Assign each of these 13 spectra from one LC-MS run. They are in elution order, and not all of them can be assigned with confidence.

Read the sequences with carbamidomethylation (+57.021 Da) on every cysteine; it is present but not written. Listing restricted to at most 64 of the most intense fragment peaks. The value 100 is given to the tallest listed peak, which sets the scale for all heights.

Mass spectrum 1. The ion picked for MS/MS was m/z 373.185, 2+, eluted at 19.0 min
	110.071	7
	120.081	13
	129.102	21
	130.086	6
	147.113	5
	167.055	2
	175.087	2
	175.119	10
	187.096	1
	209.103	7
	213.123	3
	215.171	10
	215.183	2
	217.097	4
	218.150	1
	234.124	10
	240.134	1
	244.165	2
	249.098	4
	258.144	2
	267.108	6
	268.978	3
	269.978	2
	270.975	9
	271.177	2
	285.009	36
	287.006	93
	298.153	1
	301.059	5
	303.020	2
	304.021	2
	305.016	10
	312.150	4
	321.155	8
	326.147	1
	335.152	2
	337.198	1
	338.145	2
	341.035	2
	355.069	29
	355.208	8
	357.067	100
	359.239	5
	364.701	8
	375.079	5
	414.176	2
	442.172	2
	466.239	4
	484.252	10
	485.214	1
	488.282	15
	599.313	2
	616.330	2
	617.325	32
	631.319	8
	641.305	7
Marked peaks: no assignments
Candidate: no peptide assigned

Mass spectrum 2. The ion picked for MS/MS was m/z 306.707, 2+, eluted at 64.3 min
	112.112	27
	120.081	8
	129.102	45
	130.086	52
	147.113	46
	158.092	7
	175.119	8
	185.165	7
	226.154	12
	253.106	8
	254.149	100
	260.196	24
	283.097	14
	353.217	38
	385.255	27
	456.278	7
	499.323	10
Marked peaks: no assignments
Candidate: no reliable match

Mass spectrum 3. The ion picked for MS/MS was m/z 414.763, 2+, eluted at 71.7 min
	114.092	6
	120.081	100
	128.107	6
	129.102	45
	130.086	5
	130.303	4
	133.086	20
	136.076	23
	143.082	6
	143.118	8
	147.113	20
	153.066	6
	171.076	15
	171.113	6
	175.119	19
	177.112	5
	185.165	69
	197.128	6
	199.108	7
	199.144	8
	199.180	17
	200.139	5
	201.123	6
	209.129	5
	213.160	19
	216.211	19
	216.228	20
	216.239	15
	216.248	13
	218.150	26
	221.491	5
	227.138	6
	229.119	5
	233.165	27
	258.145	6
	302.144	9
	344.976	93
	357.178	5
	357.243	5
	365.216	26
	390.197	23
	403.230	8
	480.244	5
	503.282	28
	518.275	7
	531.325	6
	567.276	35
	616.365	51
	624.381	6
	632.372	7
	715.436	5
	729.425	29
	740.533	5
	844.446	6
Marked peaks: 129.102 -> y1-H2O | 130.086 -> y1-NH3 | 147.113 -> y1 | 185.165 -> a2 | 200.139 -> y2-H2O | 201.123 -> y2-NH3 | 213.160 -> b2 | 218.150 -> y2 | 357.178 -> internal IGDA | 390.197 -> y4 | 503.282 -> y5 | 616.365 -> y6 | 715.436 -> y7
Candidate: LVIIGDAK, strong
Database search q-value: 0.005

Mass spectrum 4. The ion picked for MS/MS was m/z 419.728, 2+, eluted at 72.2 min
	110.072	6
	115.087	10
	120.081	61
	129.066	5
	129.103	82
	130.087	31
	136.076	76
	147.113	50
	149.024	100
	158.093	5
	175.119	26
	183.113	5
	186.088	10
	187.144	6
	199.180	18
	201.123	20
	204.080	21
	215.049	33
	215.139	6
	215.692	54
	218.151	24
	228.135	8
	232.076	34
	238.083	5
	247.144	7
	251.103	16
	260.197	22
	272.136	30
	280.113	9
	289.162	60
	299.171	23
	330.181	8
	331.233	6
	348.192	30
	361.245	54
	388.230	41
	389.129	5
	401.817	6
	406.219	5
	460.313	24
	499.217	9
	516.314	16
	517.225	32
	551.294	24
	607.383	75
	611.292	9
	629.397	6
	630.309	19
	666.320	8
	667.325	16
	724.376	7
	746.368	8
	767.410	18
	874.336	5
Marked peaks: 120.081 -> imm F | 129.103 -> y1-H2O | 130.087 -> y1-NH3 | 147.113 -> y1 | 204.080 -> a2 | 232.076 -> b2 | 260.197 -> y2 | 330.181 -> internal FVT-H2O | 348.192 -> internal FVT | 361.245 -> y3 | 460.313 -> y4 | 607.383 -> y5 | 767.410 -> y6
Candidate: ACFVTLK, very strong
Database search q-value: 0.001

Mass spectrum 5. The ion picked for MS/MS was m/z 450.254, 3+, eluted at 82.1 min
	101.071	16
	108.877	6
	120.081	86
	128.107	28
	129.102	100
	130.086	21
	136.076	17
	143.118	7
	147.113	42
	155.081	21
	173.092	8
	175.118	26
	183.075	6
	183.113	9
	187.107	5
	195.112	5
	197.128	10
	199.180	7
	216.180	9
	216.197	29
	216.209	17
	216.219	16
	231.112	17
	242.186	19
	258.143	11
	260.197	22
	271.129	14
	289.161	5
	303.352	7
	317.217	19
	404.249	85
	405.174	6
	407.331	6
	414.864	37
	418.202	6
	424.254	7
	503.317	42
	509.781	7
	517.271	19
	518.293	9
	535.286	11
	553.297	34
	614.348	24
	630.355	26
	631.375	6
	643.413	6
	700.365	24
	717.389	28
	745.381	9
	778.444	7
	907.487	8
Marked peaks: 101.071 -> imm Q | 120.081 -> imm F | 129.102 -> y1-H2O | 130.086 -> y1-NH3 | 147.113 -> y1 | 173.092 -> a2 | 183.075 -> b2-H2O | 187.107 -> internal VS | 242.186 -> y2-H2O | 258.143 -> internal KE | 260.197 -> y2 | 317.217 -> y3 | 404.249 -> y4 | 405.174 -> internal EFQ | 424.254 -> b4-H2O | 503.317 -> y5 | 509.781 -> y9-NH3(2+) | 518.293 -> y9(2+) | 553.297 -> b5-H2O | 614.348 -> y6-NH3 | 631.375 -> y6 | 700.365 -> b6-H2O | 778.444 -> y7 | 907.487 -> y8
Candidate: EALKEFQVSGIK, very strong
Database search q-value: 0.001

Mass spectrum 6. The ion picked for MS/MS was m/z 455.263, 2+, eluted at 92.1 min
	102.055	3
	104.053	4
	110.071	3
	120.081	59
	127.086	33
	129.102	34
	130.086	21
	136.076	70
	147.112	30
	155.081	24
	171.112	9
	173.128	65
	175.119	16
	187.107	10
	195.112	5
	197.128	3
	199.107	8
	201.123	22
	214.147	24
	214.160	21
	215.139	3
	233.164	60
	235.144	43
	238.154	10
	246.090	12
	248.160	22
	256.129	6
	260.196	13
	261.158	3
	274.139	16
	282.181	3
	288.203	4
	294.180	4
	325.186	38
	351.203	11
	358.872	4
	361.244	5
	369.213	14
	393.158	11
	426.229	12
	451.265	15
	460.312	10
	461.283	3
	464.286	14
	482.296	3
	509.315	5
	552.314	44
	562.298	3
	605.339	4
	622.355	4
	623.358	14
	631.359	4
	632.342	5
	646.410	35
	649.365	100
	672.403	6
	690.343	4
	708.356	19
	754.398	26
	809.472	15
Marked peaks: 120.081 -> imm F | 136.076 -> imm Y | 175.119 -> y1 | 233.164 -> a2 | 261.158 -> b2 | 288.203 -> y2 | 325.186 -> y5(2+) | 451.265 -> y3 | 552.314 -> y4 | 631.359 -> y5-H2O | 632.342 -> y5-NH3 | 649.365 -> y5
Candidate: FIPTYLR, moderate

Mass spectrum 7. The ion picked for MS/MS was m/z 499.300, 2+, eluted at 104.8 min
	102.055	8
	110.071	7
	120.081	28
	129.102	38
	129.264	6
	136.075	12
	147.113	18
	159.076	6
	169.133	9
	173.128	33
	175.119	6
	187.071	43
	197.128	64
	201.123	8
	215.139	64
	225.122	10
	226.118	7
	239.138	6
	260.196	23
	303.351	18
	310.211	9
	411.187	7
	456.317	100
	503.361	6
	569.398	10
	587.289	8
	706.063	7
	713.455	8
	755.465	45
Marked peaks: 102.055 -> a1 | 129.102 -> y1-H2O | 147.113 -> y1 | 159.076 -> internal GE-CO | 169.133 -> internal PV-CO | 187.071 -> internal GE | 197.128 -> internal PV | 215.139 -> a2 | 225.122 -> b2-H2O | 260.196 -> y2 | 310.211 -> internal IPV | 411.187 -> b4-H2O | 456.317 -> y4 | 569.398 -> y5 | 755.465 -> y7
Candidate: ELGEIPVIK, strong
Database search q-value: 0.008

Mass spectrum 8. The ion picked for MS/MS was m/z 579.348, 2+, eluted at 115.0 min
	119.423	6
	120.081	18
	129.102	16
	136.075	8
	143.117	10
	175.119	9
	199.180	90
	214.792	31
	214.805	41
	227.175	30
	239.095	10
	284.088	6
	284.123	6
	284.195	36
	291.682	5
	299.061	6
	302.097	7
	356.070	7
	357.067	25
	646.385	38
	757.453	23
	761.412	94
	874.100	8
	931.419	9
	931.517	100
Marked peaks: no assignments
Candidate: no confident match

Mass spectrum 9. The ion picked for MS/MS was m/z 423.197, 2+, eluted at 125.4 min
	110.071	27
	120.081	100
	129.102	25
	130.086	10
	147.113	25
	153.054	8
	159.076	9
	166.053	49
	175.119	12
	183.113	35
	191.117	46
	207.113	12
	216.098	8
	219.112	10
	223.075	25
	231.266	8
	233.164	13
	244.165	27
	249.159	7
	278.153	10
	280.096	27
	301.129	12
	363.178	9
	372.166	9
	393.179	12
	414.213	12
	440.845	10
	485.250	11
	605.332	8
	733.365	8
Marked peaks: 120.081 -> imm F | 159.076 -> y2-CH4SO | 166.053 -> y1 | 191.117 -> a2 | 216.098 -> y3-CH4SO | 219.112 -> b2 | 223.075 -> y2 | 278.153 -> a3 | 280.096 -> y3 | 393.179 -> y4
Candidate: AFSFLGGM(+15.99), strong
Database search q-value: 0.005

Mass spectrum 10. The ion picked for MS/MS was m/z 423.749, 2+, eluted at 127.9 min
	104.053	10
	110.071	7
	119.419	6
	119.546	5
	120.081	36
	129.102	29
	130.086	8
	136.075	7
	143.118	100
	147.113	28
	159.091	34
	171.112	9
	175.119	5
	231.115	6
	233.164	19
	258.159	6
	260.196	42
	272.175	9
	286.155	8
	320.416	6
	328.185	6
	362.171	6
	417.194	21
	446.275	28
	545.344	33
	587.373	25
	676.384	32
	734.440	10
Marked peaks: 104.053 -> imm M | 129.102 -> y1-H2O | 130.086 -> y1-NH3 | 143.118 -> a2 | 147.113 -> y1 | 159.091 -> imm W | 171.112 -> b2 | 231.115 -> internal MV | 258.159 -> internal VW-CO | 260.196 -> y2 | 286.155 -> internal VW | 417.194 -> internal MVW | 446.275 -> y3 | 545.344 -> y4 | 676.384 -> y5
Candidate: GLMVWLK, strong
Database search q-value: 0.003

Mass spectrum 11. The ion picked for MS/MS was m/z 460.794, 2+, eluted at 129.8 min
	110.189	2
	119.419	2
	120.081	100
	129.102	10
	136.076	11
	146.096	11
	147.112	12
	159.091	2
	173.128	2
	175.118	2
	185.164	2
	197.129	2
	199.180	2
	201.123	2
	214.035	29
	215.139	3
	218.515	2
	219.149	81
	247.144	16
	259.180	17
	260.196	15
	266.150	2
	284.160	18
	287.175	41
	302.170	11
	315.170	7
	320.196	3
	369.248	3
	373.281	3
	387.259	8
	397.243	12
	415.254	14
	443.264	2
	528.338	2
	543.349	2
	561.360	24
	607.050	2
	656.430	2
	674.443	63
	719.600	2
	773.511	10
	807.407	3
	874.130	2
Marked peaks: 120.081 -> imm F | 129.102 -> y1-H2O | 147.112 -> y1 | 173.128 -> internal SL-CO | 197.129 -> internal IT-H2O | 201.123 -> internal SL | 215.139 -> internal IT | 219.149 -> a2 | 247.144 -> b2 | 260.196 -> y2 | 284.160 -> internal ITS-H2O | 302.170 -> internal ITS | 373.281 -> y3 | 387.259 -> y7(2+) | 415.254 -> internal ITSL | 443.264 -> b4-H2O | 543.349 -> y5-H2O | 561.360 -> y5 | 656.430 -> y6-H2O | 674.443 -> y6 | 773.511 -> y7
Candidate: FVITSLIK, strong
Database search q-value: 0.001

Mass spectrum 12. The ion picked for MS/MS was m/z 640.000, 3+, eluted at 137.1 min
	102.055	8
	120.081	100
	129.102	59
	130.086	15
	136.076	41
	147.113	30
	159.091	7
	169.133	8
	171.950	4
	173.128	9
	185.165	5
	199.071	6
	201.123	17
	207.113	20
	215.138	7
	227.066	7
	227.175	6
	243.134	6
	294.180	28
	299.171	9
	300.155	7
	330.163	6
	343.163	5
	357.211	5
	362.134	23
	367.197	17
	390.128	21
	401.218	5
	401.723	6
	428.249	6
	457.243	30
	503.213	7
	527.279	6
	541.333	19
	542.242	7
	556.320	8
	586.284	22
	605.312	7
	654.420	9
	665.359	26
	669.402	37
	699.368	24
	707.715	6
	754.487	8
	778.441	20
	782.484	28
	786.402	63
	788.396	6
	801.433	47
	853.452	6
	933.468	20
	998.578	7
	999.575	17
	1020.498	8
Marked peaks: no assignments
Candidate: unidentified

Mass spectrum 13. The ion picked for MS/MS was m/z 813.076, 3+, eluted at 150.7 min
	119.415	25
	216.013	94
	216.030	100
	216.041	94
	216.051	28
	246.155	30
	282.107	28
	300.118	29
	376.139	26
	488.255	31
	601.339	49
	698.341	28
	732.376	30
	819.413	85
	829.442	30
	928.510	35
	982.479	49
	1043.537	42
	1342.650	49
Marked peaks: 246.155 -> y2 | 488.255 -> y4 | 601.339 -> y5 | 732.376 -> y6 | 819.413 -> y7 | 982.479 -> y8 | 1342.650 -> b12
Candidate: KGQELFVVDPNDIYSMLNQAR, strong
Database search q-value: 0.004

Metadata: The origin of the sample is Nautilia sp. PV-1. The study examines how hydrostatic pressure affects protein expression in a piezophilic, thermophilic, chemolithoautotrophic deep-sea vent bacterium. Cells were grown in a high-pressure continuous culture at high pressure (20 MPa) and low pressure, and in low-pressure batch culture, and compared by label-free spectral-counting proteomics with two biological and two technical replicates. Experimental condition: strain: PV-1; material: cells; genome: NZ_CP026530. The proteins had been digested by trypsin. Acquisition was done on Q Exactive HF.